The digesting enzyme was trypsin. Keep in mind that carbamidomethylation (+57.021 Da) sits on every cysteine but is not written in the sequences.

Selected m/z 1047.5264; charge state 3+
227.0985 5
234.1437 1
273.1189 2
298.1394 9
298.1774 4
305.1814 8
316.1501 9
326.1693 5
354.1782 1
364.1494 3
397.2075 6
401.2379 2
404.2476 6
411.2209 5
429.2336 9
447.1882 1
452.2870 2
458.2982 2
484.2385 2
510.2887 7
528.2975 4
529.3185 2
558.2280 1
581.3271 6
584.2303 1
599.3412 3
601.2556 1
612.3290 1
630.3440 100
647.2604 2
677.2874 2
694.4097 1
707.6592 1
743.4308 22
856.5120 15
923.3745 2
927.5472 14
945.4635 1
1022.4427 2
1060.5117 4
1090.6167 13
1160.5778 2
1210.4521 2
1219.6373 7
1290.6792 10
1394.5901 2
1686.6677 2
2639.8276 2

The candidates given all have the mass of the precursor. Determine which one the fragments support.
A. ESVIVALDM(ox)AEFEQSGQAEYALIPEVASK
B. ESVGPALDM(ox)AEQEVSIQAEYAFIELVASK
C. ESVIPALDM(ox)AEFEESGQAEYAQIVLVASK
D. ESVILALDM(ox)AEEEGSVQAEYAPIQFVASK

Answer A: ESVIVALDM(ox)AEFEQSGQAEYALIPEVASK. Counting the matched b and y ions gives 14 for A, 4 for B, 5 for C and 5 for D.

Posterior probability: 90%
Marked peaks: y2 = 234.1437, internal QSG = 273.1189, b3-18 = 298.1394, y3 = 305.1814, b3 = 316.1501, internal PEV = 326.1693, internal AEY = 364.1494, internal PEVA = 397.2075, a4 = 401.2379, y4 = 404.2476, b4-18 = 411.2209, b4 = 429.2336, internal ALDM(ox) = 447.1882, internal PEVAS = 484.2385, b5-18 = 510.2887, b5 = 528.2975, b6-18 = 581.3271, b6 = 599.3412, y6-18 = 612.3290, y6 = 630.3440, b7-18 = 694.4097, y7 = 743.4308, y8 = 856.5120, y9 = 927.5472, y10 = 1090.6167, y11 = 1219.6373, y12 = 1290.6792